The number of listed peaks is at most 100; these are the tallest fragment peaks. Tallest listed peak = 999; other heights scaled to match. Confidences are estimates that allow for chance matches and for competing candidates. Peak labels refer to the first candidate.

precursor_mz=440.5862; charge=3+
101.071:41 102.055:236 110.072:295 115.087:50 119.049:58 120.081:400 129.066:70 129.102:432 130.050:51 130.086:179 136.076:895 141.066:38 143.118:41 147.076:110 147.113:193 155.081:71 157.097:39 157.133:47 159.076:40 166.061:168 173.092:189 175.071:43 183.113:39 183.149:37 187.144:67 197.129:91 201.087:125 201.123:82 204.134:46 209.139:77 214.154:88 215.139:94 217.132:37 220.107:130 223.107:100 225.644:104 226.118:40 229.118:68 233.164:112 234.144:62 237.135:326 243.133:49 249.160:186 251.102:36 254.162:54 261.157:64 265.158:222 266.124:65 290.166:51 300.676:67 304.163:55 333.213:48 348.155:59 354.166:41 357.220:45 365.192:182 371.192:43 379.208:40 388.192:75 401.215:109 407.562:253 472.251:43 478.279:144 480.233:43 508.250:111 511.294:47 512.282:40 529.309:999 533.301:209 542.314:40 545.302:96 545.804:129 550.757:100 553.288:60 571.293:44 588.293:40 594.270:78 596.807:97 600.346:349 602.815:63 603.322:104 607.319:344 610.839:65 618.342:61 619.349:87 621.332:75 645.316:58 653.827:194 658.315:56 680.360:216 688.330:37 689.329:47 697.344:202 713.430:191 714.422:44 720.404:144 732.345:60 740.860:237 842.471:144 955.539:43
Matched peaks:
147.113 y1
529.309 y4
265.158 y4++
600.346 y5
300.676 y5++
713.430 y6
357.220 y6++
842.471 y7
542.314 y9++
610.839 y10++
407.562 y10+++
237.135 b2
365.192 b3
478.279 b4
607.319 b5
304.163 b5++
720.404 b6
129.102 y1-H2O
130.086 y1-NH3
511.294 y4-H2O
512.282 y4-NH3
533.301 y9-H2O++
209.139 a2
371.192 internal-QIE
379.208 internal-HQI
508.250 internal-HQIE
101.071 immonium Q
102.055 immonium E
110.072 immonium H
Best match: VHQIELAPREK 99%
Elemental formula: C58H98N18O17 | Monoisotopic mass: 1318.7357 Da | Precursor mass error: +0.8 ppm | Explained intensity: 45% | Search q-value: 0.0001 | From protein: Serine/threonine-protein kinase MRCK beta (CDC42BPB, Q9Y5S2) | Neutral mass: 1318.737 Da

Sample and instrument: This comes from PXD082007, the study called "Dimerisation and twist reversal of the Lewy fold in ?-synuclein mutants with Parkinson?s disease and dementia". The sample material stems from Homo sapiens. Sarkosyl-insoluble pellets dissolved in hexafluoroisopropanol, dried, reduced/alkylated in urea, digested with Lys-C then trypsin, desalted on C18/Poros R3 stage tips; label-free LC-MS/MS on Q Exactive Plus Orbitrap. Experimental condition: material: brain; extract: sarkosyl-insoluble fraction; method: label-free LC-MS/MS, Q Exactive Plus. Cleaved with trypsin. The fragments were produced by HCD.